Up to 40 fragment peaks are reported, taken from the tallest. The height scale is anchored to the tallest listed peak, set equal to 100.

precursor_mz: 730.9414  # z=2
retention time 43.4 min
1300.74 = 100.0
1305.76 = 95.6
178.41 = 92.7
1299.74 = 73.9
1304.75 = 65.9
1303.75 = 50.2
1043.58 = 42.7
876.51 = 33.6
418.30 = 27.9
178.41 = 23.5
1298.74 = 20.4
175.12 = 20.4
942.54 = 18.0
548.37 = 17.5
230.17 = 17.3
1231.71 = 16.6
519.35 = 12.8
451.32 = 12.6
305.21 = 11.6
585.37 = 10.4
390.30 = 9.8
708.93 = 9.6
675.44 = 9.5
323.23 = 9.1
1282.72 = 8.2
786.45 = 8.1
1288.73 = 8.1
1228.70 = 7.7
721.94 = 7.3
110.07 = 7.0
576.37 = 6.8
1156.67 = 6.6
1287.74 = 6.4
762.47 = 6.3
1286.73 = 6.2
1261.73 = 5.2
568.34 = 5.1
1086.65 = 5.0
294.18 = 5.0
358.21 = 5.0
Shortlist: {"(+304.21)-LTGVSNPITVR": "almost certain"}
Mass error: -0.0 ppm
Matched intensity: 28%
From protein: Noelin-2 (OLFM2, O95897)
Protein positions: 198-208
Observed mass: 1459.868 Da
Order not shown by the fragments: P7-I8, T9-V10
Marked peaks: 175.12 (y1); 305.21 (cleaved tag); 358.21 (y3-NH3); 390.30 (a1); 418.30 (b1); 519.35 (b2); 548.37 (a3); 568.34 (y5-NH3); 576.37 (b3); 585.37 (y5); 675.44 (b4); 721.94 (precursor-H2O^2); 762.47 (b5); 786.45 (y7); 876.51 (b6); 942.54 (y9); 1043.58 (y10); 1086.65 (b8)

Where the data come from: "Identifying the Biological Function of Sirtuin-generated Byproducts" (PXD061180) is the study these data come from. Sample organism: Homo sapiens. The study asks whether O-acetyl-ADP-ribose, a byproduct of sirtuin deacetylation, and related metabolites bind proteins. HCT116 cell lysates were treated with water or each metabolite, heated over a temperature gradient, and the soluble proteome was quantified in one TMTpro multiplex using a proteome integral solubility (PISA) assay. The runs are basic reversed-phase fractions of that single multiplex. The sample: strain: HCT116; material: cell lysate; extract: soluble fraction after 48-58 °C heat gradient; multiplexed treatments: water control, O-acetyl-ADP-ribose, ADP-ribose, nicotinamide, NAD, AMP (1 mM each). Proteins were subjected to digestion with trypsin. Spectra were recorded on Orbitrap Fusion Lumos using HCD fragmentation.